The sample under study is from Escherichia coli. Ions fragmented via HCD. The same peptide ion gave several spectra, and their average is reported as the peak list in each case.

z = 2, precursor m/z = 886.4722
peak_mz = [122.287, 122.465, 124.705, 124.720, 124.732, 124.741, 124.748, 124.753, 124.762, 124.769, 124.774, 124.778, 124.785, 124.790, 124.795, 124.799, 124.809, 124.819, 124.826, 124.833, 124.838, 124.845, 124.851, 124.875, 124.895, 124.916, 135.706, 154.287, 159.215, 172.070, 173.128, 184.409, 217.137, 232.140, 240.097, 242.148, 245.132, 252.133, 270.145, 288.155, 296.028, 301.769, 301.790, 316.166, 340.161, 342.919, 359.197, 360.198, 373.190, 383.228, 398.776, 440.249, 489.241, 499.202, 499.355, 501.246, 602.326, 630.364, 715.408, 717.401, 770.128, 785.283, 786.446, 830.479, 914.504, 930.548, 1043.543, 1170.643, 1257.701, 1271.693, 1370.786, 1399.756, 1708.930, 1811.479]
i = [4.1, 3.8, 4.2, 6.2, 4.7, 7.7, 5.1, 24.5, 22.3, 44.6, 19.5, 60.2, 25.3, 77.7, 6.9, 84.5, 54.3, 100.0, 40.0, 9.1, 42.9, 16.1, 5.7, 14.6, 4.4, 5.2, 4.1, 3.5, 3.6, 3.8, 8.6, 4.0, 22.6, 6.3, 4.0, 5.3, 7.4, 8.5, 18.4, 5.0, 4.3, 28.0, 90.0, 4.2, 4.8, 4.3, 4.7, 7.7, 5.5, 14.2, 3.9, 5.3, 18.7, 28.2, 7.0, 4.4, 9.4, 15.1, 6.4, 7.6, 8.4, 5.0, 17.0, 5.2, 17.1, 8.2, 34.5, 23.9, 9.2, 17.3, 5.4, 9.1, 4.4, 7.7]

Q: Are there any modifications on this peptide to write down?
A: Yes, as follows: methylation on I6.

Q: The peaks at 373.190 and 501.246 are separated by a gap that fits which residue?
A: Measured gap 128.056 versus residue mass 128.059: a match to glutamine (Q).

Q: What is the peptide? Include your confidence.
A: MLQQTI[Methyl]EQALLEQGR (prob. 0.99)

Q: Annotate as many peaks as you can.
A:
1043.543  y9
217.137  a2
489.241  y4
1271.693  y11
914.504  y8
786.446  y7
602.326  y5
1399.756  y12
360.198  y3
245.132  b2
715.408  y6
232.140  y2
373.190  b3
501.246  b4

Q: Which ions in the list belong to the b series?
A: b2, b3 and b4.

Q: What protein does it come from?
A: Cell division protein ZapA (zapA, P0ADS2), residues 85 to 99.

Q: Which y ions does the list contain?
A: y2, y3, y4, y5, y6, y7, y8, y9, y11 and y12.